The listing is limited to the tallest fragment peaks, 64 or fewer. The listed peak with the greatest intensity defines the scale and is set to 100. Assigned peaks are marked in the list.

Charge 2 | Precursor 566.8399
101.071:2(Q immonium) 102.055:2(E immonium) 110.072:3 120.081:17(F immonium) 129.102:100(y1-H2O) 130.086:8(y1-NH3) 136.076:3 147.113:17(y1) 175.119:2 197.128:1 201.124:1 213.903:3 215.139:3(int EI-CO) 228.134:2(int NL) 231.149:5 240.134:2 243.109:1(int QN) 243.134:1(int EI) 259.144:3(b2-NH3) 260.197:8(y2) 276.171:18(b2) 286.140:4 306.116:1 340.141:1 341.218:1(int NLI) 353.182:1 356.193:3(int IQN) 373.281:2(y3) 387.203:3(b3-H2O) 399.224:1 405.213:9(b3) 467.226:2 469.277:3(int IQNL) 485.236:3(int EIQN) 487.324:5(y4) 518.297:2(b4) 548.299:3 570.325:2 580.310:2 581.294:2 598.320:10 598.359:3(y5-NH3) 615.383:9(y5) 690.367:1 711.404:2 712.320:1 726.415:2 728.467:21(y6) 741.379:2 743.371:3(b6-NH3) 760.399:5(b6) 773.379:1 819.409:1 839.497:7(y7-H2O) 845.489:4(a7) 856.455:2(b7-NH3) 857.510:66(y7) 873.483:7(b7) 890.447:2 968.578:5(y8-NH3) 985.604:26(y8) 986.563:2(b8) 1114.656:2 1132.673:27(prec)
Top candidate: FKEIQNLIK [near certain]
Mods: none | Theoretical neutral mass: 1131.6652 Da | Explained intensity: 86% | Backbone bonds with an ion: 8 of 8 | Protein match: Isochorismatase domain-containing protein 1 (ISOC1, Q96CN7) | Location: 278-286

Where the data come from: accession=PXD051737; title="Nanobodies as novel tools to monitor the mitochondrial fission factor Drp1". The sample derives from Homo sapiens. Recorded for this sample: strain: HEK293; material: cell lysate pull-down (bound fraction); extract: nanotrap immunoprecipitation. The proteins had been digested by trypsin. Analysis was carried out on Q Exactive HF. Charge deconvolution was applied to those fragments whose charge was readable.